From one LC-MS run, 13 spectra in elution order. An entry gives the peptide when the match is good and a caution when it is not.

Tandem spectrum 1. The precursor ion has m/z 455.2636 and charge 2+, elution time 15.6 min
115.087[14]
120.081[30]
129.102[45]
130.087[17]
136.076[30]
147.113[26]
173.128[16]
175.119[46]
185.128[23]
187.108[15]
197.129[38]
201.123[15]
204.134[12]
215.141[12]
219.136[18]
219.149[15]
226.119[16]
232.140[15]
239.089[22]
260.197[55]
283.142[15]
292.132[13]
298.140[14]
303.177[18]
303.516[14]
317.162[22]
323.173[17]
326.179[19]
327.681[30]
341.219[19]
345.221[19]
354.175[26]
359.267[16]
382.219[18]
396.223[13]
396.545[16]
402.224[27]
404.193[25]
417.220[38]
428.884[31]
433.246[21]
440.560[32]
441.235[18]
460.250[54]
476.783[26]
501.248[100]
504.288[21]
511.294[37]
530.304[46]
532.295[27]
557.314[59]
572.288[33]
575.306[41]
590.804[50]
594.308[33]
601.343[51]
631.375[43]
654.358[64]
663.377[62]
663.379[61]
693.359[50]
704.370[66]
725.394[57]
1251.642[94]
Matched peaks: y1 (175.12); y3 (345.22); y4 (460.25); y6 (654.36); y6++ (327.68); y7 (725.39); b2 (185.13)
Suggested sequence: ALAPPDVAR
Reliability: fairly high, 85%
Modified residues: none | Backbone bonds with an ion: 5 of 8 | Order taken from the database: A1-L2, V7-A8

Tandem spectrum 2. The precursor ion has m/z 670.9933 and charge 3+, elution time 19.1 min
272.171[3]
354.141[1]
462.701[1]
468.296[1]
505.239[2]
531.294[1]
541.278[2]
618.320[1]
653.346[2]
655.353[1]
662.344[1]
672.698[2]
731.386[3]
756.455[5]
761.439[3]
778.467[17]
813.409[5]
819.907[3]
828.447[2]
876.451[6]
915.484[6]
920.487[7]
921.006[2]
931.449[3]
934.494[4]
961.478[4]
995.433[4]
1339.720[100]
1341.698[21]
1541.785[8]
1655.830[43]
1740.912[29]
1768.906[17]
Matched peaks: nothing assigned
Suggested sequence: not identified

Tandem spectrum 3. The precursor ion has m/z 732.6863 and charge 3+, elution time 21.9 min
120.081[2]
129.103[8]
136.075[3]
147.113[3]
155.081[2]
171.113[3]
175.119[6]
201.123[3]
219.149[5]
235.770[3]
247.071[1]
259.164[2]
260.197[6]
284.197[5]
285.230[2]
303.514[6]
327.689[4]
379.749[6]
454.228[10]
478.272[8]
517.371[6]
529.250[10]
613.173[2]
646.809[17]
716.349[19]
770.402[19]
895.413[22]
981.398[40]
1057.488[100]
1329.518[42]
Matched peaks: nothing assigned
Suggested sequence: no confident match

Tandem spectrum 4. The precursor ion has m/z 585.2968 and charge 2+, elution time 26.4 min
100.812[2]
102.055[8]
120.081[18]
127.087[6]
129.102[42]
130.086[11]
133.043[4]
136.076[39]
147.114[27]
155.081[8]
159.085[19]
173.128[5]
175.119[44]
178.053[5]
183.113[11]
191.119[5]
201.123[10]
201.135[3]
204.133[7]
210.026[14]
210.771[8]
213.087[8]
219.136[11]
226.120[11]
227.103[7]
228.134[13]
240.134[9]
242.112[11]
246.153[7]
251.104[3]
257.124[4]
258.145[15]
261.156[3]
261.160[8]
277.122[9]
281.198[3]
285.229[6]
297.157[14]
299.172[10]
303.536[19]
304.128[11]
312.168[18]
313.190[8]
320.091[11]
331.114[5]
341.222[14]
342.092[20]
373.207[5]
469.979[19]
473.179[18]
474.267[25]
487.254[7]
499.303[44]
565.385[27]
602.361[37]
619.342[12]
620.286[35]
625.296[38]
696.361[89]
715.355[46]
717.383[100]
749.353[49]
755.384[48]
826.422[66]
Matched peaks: nothing assigned
Suggested sequence: none found

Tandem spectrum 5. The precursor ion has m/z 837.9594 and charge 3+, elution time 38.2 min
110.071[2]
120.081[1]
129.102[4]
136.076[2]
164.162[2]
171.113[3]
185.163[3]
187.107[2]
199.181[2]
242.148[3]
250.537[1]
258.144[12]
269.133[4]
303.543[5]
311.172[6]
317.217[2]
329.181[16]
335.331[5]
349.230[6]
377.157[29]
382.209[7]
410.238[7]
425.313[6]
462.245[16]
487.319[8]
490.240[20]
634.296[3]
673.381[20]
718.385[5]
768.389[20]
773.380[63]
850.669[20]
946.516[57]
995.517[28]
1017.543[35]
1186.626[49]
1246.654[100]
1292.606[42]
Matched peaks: nothing assigned
Suggested sequence: no confident match

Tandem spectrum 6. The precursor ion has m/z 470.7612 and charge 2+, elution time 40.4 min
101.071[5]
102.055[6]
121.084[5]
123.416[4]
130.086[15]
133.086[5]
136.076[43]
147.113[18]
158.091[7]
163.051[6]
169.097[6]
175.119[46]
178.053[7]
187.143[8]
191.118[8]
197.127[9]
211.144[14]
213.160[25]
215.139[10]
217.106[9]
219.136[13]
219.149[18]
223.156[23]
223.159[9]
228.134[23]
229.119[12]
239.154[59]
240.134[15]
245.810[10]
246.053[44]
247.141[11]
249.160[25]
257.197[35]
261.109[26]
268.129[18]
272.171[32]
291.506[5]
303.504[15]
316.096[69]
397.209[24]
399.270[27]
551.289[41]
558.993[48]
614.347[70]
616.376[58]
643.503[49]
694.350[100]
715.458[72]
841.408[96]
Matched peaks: nothing assigned
Suggested sequence: none found

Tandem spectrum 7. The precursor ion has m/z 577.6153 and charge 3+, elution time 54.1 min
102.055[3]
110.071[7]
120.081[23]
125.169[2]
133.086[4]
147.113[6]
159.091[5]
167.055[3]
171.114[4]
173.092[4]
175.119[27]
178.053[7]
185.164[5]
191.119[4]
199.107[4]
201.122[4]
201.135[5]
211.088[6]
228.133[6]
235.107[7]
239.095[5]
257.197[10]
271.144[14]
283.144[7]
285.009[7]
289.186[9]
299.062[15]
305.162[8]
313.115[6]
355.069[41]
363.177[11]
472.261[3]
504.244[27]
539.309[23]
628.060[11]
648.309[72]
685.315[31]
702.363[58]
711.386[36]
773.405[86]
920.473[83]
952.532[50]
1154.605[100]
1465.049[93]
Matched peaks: y1 (175.12); y4 (539.31); y5 (702.36); y6 (773.41); y7 (920.47); b2 (173.09); b3-H2O (283.14); immonium E (102.06); immonium H (110.07); immonium F (120.08)
Suggested sequence: TAQYAFEFAYLNHR
Reliability: fairly high, 90%
Modified residues: none | Backbone bonds with an ion: 6 of 13 | Order taken from the database: T1-A2, Q3-E7, L11-H13

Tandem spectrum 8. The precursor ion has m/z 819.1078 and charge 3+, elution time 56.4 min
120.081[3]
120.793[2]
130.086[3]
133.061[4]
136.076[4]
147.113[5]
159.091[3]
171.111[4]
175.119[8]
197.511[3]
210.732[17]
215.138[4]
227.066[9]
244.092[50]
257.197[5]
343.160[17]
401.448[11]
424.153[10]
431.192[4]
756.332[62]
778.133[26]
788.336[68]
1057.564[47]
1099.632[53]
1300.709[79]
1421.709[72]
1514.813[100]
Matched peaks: y1 (147.11); y10 (1099.63); y12 (1300.71); b2 (244.09); b3 (343.16); y1-NH3 (130.09); b2-NH3 (227.07); internal VA (171.11); internal LT (215.14)
Suggested sequence: DQVALTNQATLSNPDKTVAELVK
Reliability: fairly high, 90%
Modified residues: none | Backbone bonds with an ion: 5 of 22 | Order taken from the database: D1-Q2, A4-L11, S12-N13, P14-V22

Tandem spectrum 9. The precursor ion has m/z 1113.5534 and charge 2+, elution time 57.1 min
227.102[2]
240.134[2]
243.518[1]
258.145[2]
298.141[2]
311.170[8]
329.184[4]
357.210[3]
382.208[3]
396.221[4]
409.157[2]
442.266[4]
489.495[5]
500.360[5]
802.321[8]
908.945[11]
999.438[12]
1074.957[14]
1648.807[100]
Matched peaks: nothing assigned
Suggested sequence: unknown

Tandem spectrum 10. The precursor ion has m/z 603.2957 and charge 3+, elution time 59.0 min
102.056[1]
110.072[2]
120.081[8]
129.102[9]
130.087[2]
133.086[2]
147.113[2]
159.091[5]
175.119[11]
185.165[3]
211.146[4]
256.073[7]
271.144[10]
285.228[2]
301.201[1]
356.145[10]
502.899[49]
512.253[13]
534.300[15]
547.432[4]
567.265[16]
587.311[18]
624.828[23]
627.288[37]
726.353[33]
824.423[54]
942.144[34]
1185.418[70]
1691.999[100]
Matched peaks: nothing assigned
Suggested sequence: none found

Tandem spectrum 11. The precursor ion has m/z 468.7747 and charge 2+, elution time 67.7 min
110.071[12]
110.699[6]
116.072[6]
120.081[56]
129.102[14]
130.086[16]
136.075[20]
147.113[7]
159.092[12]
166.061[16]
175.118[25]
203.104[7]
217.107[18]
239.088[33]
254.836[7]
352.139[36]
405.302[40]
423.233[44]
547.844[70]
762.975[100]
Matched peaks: nothing assigned
Suggested sequence: not identified

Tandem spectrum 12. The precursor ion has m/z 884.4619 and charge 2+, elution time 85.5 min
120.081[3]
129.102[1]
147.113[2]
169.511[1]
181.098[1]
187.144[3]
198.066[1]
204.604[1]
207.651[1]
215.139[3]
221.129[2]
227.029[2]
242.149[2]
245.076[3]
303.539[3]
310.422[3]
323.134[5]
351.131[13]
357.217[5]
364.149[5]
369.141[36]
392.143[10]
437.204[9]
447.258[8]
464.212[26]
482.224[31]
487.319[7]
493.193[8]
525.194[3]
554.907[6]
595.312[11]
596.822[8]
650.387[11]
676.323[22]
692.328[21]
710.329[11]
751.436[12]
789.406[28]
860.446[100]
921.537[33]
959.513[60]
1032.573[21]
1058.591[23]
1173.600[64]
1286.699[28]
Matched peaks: nothing assigned
Suggested sequence: no confident match

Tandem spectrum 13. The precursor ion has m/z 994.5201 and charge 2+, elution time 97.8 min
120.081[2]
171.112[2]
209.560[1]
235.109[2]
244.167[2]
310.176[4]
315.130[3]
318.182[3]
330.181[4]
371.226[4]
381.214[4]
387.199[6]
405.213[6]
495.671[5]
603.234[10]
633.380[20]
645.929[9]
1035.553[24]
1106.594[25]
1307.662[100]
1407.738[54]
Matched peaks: y5 (633.38); b2 (171.11); b3 (318.18); b4 (405.21); y10-CH4SO (1106.59); b4-H2O (387.20); immonium F (120.08)
Suggested sequence: AVFSLVNSAFATM[+15.9949]PFTLR
Reliability: low, 60%

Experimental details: The material is from Chlamydomonas reinhardtii. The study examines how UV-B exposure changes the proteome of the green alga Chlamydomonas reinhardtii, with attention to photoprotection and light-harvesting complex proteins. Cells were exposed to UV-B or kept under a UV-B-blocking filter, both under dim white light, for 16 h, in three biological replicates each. Sample conditions: material: cells, membrane-enriched pellet; treatment: UV-B; time: 16 h; medium: High Salt Medium. The peptides come from proteins digested with trypsin. Instrument: Q Exactive HF.